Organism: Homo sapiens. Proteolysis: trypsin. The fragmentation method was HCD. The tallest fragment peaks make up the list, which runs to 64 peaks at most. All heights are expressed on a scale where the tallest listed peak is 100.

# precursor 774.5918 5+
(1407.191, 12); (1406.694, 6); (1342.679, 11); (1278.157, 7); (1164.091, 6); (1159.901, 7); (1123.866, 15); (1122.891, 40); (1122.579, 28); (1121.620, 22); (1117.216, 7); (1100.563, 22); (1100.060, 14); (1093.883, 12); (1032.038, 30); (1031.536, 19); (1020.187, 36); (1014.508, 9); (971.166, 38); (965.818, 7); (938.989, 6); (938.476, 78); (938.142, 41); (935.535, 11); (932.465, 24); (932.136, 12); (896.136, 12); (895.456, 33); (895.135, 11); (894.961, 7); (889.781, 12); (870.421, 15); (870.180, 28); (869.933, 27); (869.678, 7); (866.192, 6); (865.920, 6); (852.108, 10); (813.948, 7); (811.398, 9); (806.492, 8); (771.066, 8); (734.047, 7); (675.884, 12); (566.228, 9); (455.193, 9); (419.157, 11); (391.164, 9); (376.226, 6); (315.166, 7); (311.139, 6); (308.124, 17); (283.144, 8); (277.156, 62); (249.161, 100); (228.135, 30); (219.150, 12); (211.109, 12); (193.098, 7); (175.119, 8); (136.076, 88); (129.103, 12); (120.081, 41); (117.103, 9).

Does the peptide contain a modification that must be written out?
Nope.

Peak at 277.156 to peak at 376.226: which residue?
The observed gap, 99.070, agrees with the residue mass of valine (V), 99.068.

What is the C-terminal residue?
R = arginine.

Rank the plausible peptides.
YIVQSGYFVEENLQHWSYFQTKWENYLKLR, probability 0.99

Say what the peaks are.
a2	249.161
immonium Y	136.076
y14++	938.476
b2	277.156
y21+++	938.142
immonium F	120.081
y22+++	971.166
y23+++	1020.187
int(VQ)	228.135
y15++ 13C	1032.038
y16++ 13C	1100.563
y8	1121.620
y15++	1031.536
int(SGY)	308.124
y16++	1100.060
y10++	675.884
y21++ 13C	1407.191
y20+++	895.135
y7	935.535
y19+++	852.108
int(SGYF)	455.193
b7	811.398
y6	806.492
y1	175.119
int(YF-CO)	283.144
int(VQS)	315.166
y13++	894.961
y17++	1164.091
int(YF)	311.139
y21++	1406.694
b3	376.226

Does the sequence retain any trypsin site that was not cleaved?
Missed cleavages: 2; C-terminal to K22 and K28.

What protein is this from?
ADP-ribosylhydrolase ARH1 (ADPRH, P54922), residues 205 to 234.

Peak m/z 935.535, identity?
m/z 935.535: y7, the last 7 residues (ENYLKLR), charge 1+.

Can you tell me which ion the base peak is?
mz=249.161; ion=a2; description=the first 2 residues (YI), charge 1+, minus CO